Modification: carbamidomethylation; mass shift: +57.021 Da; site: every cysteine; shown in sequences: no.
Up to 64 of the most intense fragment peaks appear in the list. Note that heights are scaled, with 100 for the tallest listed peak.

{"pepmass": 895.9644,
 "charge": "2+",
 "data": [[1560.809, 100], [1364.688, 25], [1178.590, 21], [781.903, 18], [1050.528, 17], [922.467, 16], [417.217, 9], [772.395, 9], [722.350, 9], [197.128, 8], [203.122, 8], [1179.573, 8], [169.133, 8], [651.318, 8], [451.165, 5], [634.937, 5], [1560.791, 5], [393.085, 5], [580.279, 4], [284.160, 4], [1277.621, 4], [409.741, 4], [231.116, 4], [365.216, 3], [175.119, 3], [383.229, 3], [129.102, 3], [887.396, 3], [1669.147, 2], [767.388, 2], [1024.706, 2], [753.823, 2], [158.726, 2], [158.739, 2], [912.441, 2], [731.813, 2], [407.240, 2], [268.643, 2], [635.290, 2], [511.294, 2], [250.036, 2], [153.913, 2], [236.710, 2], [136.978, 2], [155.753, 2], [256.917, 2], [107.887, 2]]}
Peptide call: MVPVSVQQSLAAYNQR
Estimated probability: 0.99
Calculated mass: 1789.9145 Da | Protein match: Programmed cell death 6-interacting protein (PDCD6IP, Q8WUM4) | Organism: Homo sapiens | Residues the ladder does not order: M1-V2, P3-V4, S5-V6, S9-L10, N14-Q15
Labelled peaks:
m/z 1560.809: y14
m/z 1364.688: y12
m/z 1178.590: y10
m/z 1050.528: y9
m/z 922.467: y8
m/z 417.217: y3
m/z 772.395: y14-NH3++
m/z 722.350: y6
m/z 197.128: int. VP
m/z 203.122: a2
m/z 169.133: int. VP-CO
m/z 651.318: y5
m/z 580.279: y4
m/z 284.160: int. PVS
m/z 231.116: b2
m/z 175.119: y1
m/z 383.229: int. VPVS

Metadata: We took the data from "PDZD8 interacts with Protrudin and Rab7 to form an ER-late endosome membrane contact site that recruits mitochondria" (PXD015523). The origin of the sample is Homo sapiens. Sample details: strain: HCT116; material: cells; treatment: DSP crosslinking; extract: immunoprecipitation, on-bead tryptic digest. Peptides were produced with trypsin as the protease. The instrument in this experiment was Q Exactive Plus. Note that fragments of known charge are reported as if singly charged.